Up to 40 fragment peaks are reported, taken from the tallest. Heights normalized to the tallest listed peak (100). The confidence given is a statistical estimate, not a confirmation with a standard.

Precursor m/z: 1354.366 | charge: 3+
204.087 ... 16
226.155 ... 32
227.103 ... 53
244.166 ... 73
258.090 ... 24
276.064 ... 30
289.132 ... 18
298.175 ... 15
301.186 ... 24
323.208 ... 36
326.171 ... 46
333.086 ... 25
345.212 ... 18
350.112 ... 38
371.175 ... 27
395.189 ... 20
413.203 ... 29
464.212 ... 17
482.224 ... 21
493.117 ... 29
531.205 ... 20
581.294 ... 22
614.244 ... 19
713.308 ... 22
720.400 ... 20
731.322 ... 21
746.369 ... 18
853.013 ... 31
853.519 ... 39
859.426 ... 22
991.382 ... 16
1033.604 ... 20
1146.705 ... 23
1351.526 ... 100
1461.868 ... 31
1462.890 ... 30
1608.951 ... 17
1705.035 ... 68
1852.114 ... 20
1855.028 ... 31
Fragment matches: y2 at 244.17; y3 at 345.21; y15 at 1705.04; y15²⁺ at 853.01; y16 at 1852.11; b2 at 276.06; b3 at 333.09; b4 at 493.12; b8 at 991.38; b11 at 1351.53; y2-H2O at 226.16; TVP internal at 298.18; PPK internal at 323.21; VPE internal at 326.17; PC(cam)I internal at 371.18; PEVS internal at 413.20; PC(cam)IC(cam) internal at 531.21; PPKPK(cam)D internal at 720.40; PC(cam)IC(cam)TV internal at 731.32; y15²⁺ 13C at 853.52
Best candidate: DC(cam)GC(cam)KPC(cam)IC(cam)TVPEVSSVFIFPPKPK(cam)DVLTITLTPK
Reliability: less likely, 15%
Next best: DC(cam)GC(cam)KPC(cam)IC(cam)TVPEVSSVFIFPPK(cam)PKDVLTITLTPK (less likely, 15%)
Too few site-determining ions to place the modification firmly.
Precursor neutral mass: 4060.076 Da

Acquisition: Digestion enzyme: trypsin. Acquisition: HCD on Q Exactive.